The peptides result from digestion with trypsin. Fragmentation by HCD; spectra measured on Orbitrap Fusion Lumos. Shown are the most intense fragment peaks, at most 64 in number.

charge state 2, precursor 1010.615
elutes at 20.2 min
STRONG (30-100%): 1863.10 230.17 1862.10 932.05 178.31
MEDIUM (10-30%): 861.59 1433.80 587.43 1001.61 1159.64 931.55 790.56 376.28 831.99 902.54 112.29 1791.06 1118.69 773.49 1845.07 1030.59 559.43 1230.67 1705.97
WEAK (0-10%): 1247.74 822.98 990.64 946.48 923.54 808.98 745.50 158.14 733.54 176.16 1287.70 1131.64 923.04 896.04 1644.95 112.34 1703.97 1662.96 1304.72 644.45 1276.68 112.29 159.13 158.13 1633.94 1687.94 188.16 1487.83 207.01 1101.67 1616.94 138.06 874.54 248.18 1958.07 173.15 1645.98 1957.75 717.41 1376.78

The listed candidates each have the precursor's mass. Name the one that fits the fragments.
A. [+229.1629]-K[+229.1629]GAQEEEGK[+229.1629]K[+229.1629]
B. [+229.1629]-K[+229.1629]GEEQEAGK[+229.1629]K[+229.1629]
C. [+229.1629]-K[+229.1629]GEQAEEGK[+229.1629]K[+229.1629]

B = [+229.1629]-K[+229.1629]GEEQEAGK[+229.1629]K[+229.1629]. Matched b and y ion counts: 12 for A, 20 for B and 14 for C.

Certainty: high
Peak assignments:
230.17	cleaved tag
376.28	y1
559.43	a1
587.43	b1
644.45	b2
717.41	y9++
733.54	y2
745.50	a3
773.49	b3
790.56	y3
822.98	b9++
861.59	y4
874.54	a4
902.54	b4
990.64	y5
1001.61	precursor-H2O++
1030.59	b5
1101.67	y6-NH3
1118.69	y6
1131.64	a6
1159.64	b6
1230.67	b7
1247.74	y7
1287.70	b8
1376.78	y8
1433.80	y9
1644.95	b9